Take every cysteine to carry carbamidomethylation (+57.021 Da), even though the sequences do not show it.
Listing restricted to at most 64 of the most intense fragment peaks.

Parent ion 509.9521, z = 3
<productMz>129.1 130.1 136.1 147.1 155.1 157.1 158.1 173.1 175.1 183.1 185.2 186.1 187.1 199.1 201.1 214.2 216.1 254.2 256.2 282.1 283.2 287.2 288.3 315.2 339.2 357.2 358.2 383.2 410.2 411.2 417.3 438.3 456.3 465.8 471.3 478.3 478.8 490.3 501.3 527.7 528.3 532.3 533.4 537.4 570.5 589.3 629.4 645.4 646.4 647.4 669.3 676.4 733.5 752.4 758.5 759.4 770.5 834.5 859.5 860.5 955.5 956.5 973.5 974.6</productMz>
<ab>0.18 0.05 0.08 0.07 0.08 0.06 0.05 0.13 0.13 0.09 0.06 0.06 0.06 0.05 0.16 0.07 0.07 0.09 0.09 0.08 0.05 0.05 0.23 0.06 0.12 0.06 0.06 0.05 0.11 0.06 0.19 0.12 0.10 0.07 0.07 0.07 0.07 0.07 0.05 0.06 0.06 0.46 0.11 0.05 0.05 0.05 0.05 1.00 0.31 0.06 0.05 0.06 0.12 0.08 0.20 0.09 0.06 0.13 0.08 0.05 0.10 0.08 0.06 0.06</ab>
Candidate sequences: {"EAVGVVNTLIDEIR": "confident, 99%"}
Molecular formula: C66H114N18O23; Calculated mass: 1526.8304 Da; Error: +2.6 ppm; Matched intensity: 57%; Cleavages seen: 11 of 13; From protein: NADP oxidoreductase coenzyme F420-dependent (Nmar_0180, A9A1V5); Position in protein: 170-183; Measured neutral mass: 1526.834 Da
Interpreted peaks: {"y1": 175.1, "y2": 288.3, "y3": 417.3, "y4": 532.3, "y5": 645.4, "y6": 758.5, "y7": 859.5, "y8": 973.5, "b2": 201.1, "b4": 357.2, "b5": 456.3, "b7": 669.3, "b8": 770.5, "b2-H2O": 183.1, "b4-H2O": 339.2, "b5-H2O": 438.3, "b8-H2O": 752.4, "a2": 173.1, "y4 isotope": 533.4, "y5 isotope": 646.4, "y6 isotope": 759.4, "y7 isotope": 860.5}

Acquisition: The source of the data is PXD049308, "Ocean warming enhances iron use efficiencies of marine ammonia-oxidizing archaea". The sample was sourced from Nitrosopumilus maritimus SCM1. The sample: strain: SCM1; material: whole cells; medium: trace metal clean medium with 1 mM ammonia. Proteolysis: trypsin. Instrument: Orbitrap Fusion. Fragment masses are of low resolution, good to about 0.5 m/z.